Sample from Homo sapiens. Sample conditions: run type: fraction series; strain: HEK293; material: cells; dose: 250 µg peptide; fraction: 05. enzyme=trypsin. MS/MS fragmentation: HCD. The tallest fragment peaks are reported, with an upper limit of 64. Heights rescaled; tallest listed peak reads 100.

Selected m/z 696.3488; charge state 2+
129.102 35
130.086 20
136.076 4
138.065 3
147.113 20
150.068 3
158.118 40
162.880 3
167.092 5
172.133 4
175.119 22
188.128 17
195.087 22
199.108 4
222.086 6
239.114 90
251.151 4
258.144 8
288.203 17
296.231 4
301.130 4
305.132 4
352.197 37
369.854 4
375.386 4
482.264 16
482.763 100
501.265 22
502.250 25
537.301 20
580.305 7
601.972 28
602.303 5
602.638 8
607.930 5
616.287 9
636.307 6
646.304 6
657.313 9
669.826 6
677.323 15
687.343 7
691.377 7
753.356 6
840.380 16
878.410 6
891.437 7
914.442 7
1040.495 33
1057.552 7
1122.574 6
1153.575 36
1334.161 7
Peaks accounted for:
y1-H2O	129.102
y1-NH3	130.086
y1	147.113
b2	239.114
y2-NH3	258.144
b3	352.197
y4	501.265
y5	616.287
p-H2O++	687.343
y6	753.356
y7	840.380
b8	891.437
y9	1040.495
y10	1153.575
Proposed sequence: THLSLSHN(deam)PEQK - 90%; THLSLSHNPEQ(deam)K - 10%
Too few site-determining ions to place the modification firmly.
Modified residues: deamidation on N8 | Elemental formula: C59H94N18O21 | Monoisotopic mass: 1390.6841 Da | Precursor error: -0.8 ppm | Explained intensity: 43% | Neutral mass: 1390.683 Da